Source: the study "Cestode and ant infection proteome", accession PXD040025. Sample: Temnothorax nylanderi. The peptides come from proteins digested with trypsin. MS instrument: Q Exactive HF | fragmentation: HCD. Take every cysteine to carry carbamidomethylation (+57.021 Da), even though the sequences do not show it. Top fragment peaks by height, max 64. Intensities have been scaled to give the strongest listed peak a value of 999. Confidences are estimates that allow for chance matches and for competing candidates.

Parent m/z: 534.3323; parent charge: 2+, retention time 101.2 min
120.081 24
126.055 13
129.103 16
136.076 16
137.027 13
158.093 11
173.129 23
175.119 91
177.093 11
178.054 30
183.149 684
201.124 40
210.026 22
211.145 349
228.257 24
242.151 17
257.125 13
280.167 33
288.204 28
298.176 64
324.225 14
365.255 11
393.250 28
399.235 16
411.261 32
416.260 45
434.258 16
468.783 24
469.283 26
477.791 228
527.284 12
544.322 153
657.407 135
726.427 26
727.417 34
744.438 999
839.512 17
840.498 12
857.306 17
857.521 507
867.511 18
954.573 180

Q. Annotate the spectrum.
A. 158.09 is y_1-NH3; 173.13 is int(IS-CO); 175.12 is y_1; 183.15 is a_2; 201.12 is int(IS); 211.15 is b_2; 242.15 is int(LQ); 257.13 is int(QQ); 280.17 is int(PIS-H2O); 288.20 is y_2; 298.18 is int(PIS); 324.23 is b_3; 393.25 is b_4-H2O; 399.24 is y_3-NH3; 411.26 is b_4; 416.26 is y_3; 468.78 is y_8-H2O++; 469.28 is y_8-H2O++ M+1; 477.79 is y_8++; 544.32 is y_4; 657.41 is y_5; 726.43 is y_6-H2O; 727.42 is y_6-NH3; 744.44 is y_6; 839.51 is y_7-H2O; 840.50 is y_7-NH3; 857.52 is y_7; 954.57 is y_8

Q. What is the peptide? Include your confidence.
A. LPISLQQLR, probability 0.99